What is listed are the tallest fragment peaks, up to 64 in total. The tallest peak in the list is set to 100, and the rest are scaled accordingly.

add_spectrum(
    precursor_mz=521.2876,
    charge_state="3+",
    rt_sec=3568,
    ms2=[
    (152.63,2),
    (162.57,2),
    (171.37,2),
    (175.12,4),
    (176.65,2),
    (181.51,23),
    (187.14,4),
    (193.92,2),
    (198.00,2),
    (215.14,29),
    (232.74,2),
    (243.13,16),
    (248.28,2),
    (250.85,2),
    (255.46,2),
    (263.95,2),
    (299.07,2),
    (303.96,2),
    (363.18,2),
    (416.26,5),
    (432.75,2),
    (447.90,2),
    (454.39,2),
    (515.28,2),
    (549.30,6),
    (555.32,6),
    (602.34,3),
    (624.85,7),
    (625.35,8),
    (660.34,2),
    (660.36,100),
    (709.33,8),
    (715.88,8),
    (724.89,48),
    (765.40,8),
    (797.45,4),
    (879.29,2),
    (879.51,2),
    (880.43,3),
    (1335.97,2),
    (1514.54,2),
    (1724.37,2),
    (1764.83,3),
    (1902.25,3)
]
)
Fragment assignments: 660.36 (y10^2), 724.89 (y11^2), 215.14 (a2), 243.13 (b2), 625.35 (y9^2+i), 765.40 (y5), 715.88 (y11-18^2), 624.85 (y9^2), 416.26 (y3), 175.12 (y1), 797.45 (b7), 602.34 (y4), 880.43 (y6), 515.28 (precursor-18^3)
Top hit: LEALRVDYWQLR [0.99]
Chemical formula: C72H112N20O19 | Explained intensity: 71% | Bond coverage: 8 of 11 | Protein match: ubiquitinyl hydrolase 1 (CHLRE_07g336200v5, A0A2K3DKA3)

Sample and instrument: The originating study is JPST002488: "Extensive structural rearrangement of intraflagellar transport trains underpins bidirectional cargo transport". Organism of origin: Chlamydomonas reinhardtii. The sample: strain: CC-4422 (dhc1b-3, mt+); genotype: dhc1b-3 temperature-sensitive dynein-2 heavy chain mutant; material: cilia; treatment: 34 °C for 10 hours, in situ DSSO cross-linking; medium: Tris-acetate-phosphate (TAP); extract: DSSO cross-linked peptides, size exclusion chromatography fraction; fraction: SEC B12. Enzyme: trypsin. Instrument = Orbitrap Eclipse.